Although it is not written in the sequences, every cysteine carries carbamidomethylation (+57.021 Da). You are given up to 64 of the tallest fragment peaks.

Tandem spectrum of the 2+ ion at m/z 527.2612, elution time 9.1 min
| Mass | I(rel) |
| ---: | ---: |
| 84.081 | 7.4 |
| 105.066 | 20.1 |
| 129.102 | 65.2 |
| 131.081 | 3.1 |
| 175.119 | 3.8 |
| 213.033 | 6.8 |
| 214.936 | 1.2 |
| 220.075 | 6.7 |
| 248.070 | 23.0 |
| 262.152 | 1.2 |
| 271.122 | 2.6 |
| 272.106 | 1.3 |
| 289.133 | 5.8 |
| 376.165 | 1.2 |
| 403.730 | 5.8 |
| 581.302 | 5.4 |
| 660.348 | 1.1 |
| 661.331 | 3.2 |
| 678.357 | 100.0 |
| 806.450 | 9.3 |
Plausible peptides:
1. SCKPGYVSR [99%]
PTMs: only the fixed ones
Calculated monoisotopic mass: 1052.5073 Da
Precursor mass error: +0.5 ppm
Matched intensity: 63%
Backbone bonds with an ion: 5 of 8
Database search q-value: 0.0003
From protein: Beta-2-glycoprotein 1 (APOH, P02749)
Position in protein: 50-58
Protein's organism: Homo sapiens
Neutral mass: 1052.508 Da
Specificity: one end was not made by the enzyme
Peak identities: imm K-NH3 (84.081); y1 (175.119); a2 (220.075); b2 (248.070); y2 (262.152); int. CK (289.133); b3 (376.165); y7++ (403.730); y5 (581.302); y6-H2O (660.348); y6-NH3 (661.331); y6 (678.357); y7 (806.450)

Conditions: The material is from Homo sapiens. Enzyme: trypsin. Run on Q Exactive HF.